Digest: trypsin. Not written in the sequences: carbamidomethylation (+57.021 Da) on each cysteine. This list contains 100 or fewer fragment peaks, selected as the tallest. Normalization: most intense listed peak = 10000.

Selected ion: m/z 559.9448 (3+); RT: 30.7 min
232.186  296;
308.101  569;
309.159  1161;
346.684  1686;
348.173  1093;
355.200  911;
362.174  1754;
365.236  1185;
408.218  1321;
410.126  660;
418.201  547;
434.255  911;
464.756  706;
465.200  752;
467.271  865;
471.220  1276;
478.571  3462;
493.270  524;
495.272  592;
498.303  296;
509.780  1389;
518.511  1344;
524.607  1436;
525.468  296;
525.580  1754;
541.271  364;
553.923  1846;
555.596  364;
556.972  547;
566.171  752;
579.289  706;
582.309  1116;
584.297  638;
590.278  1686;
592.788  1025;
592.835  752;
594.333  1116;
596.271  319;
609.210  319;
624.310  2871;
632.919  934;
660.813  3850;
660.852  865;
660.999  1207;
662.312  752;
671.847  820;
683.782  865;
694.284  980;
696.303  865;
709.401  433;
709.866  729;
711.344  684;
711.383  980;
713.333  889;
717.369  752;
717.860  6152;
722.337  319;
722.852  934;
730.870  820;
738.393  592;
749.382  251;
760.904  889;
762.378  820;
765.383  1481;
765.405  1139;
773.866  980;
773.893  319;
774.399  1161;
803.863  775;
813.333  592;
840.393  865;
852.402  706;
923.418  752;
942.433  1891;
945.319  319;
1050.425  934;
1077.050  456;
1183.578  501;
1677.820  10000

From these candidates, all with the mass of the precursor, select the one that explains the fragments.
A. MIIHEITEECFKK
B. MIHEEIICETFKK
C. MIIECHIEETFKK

A. Number of matched b and y ions: 10 for A, 3 for B and 3 for C.

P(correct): 99%
Fragment assignments:
- y4, 582.309
- y5 +E, 711.344
- y6 +E, 840.393
- y7^2 +T, 471.220
- y9 +EI, 1183.578
- y10^2 +H, 660.813
- y11^2 +I, 717.369
- y11^3, 478.571
- y12^2 +I, 773.893
- b4, 495.272
- b5 +E, 624.310
- y7-18, 923.418
- y12-17^2, 765.383
- precursor, 1677.820